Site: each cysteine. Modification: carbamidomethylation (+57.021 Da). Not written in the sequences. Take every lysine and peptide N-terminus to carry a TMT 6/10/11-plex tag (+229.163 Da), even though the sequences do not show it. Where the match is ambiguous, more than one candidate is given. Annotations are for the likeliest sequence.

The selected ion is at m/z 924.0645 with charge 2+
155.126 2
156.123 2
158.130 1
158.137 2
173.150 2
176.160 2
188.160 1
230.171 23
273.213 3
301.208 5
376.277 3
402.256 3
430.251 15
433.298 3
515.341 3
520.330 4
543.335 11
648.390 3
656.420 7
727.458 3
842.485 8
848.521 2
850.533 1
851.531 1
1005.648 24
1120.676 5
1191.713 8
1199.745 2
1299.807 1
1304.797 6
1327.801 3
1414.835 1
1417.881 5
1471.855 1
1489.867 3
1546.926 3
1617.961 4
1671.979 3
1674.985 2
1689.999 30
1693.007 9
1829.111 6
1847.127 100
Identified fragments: 1847.127 [p], 1005.648 [y5], 230.171 [cleaved tag], 430.251 [b2], 543.335 [b3], 842.485 [b6], 1191.713 [y7], 656.420 [b4], 1304.797 [y8], 301.208 [b1], 1417.881 [y9], 1120.676 [y6], 520.330 [y3], 1546.926 [y10], 273.213 [a1], 433.298 [y2], 515.341 [a3], 402.256 [a2], 648.390 [y4], 1327.801 [b8], 376.277 [y1], 727.458 [b5], 1199.745 [b7], 1414.835 [b9], 1471.855 [b10], 1299.807 [a8]
Shortlist:
  AEIIADKQSGK, almost certain
PTMs: only the fixed ones
Bonds covered: 10 of 10
Measured neutral mass: 1846.114 Da
Order not shown by the fragments: none

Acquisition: Source species: Homo sapiens. Sample conditions: strain: iPSC line with NKX2-1 GFP and SFTPC tdTomato reporters; material: iPSC-derived alveolar epithelial type 2 cells; genotype: doxycycline-inducible KRAS G12D in AAVS1; extract: whole proteome; tmt mix: doxycycline vs vehicle. The protease here was trypsin. MS used: Q Exactive HF-X. These are deconvoluted peaks, so an ion of higher charge, the precursor included, can appear at its 1+ m/z.